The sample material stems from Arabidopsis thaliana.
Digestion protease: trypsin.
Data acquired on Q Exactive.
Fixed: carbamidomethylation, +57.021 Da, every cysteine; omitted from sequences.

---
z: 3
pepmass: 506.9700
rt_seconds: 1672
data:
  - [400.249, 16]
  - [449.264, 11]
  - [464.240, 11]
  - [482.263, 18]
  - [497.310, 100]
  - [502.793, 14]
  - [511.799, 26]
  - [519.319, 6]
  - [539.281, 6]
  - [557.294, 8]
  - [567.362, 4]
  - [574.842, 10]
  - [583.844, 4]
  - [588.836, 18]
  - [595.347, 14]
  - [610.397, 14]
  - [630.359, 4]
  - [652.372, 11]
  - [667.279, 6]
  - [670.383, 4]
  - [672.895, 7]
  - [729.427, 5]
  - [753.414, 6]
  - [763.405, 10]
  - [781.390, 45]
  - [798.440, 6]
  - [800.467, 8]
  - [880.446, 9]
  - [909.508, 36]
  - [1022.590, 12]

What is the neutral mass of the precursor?
1517.888 Da. Working: subtract the proton mass 1.00728 from the m/z, then multiply by 3.

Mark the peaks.
y5 at 497.310; y6 +I at 610.397; y10^2+ at 519.319; y11^2+ +E at 583.844; b4 at 482.263; b5 +L at 595.347; b6 +G at 652.372; b8 +EK at 909.508; b9 +I at 1022.590; b9^2+ at 511.799; b11^2+ +PG at 588.836; y11-H2O^2+ at 574.842; b7-H2O at 763.405; b9-H2O^2+ at 502.793

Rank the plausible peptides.
[-17.0265]-QLKELGEKIPGPVK
Probability: 99%